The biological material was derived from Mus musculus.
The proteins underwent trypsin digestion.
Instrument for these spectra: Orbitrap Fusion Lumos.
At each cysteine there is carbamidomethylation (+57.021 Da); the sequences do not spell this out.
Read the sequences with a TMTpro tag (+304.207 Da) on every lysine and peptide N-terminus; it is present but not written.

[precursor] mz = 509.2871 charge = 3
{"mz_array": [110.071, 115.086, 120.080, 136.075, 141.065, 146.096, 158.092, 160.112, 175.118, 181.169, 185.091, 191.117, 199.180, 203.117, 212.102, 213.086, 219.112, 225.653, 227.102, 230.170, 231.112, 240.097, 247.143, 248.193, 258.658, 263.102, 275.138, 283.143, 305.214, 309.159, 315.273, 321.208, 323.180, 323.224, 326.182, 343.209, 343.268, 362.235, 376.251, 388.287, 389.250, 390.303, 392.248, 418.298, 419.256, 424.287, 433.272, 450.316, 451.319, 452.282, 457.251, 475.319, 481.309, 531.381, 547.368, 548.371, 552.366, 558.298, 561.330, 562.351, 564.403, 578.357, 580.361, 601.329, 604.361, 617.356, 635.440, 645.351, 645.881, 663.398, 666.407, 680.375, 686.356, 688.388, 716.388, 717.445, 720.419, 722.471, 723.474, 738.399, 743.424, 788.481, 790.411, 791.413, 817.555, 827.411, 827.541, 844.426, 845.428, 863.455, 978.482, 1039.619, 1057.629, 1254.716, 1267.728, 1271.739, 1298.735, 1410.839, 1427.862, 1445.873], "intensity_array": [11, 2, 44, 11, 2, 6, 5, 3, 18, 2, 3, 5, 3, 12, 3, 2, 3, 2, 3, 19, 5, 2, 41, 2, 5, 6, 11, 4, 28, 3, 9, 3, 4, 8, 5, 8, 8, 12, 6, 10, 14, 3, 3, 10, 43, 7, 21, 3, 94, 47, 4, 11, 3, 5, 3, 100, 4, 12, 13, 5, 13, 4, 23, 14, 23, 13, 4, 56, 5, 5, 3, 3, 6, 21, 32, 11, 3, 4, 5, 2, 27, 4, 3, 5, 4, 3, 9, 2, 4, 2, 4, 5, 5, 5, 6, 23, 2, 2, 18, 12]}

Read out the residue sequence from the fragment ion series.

The precursor's neutral mass is 1524.839 Da, given m/z 509.2871 and charge 3+.

y-ion ladder, read starting at the C-terminus, from H2O plus a proton (19.018):
y1 451.319: +432.301 = K(+304.21)
y2 548.371: +97.052 = P
y3 663.398: +115.027 = D
Step from the final y ion to the whole peptide (MH+): 862.45 = residues not identified by this step

b series, read from the N-terminus, starting from a proton (1.007):
b1 362.235: +361.228 = G with the terminal +304.21
b2 419.256: +57.021 = G
b4 645.351: +226.095 = maybe E + P; order not shown
b5 716.388: +71.037 = A
b6 863.455: +147.067 = F
b7 978.482: +115.027 = D
(MH+ - H2O) less the final b ion: 529.35 = maybe K(+304.21) + P; order not shown

Reading, N- to C-terminus: GG[gap 226.095]AFDPK (unresolved stretches are given as masses).

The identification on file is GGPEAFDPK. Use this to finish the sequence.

PE weighs 226.095, for the gap of 226.095.
The peptide's calculated mass is 1524.843 Da.

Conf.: 99%
Assignments: 548.371 (y2), 451.319 (y1), 645.351 (b4), 120.080 (F immonium), 419.256 (b2), 716.388 (b5), 305.214 (cleaved tag), 688.388 (a5), 617.356 (a4), 362.235 (b1), 663.398 (y3), 978.482 (b7), 863.455 (b6)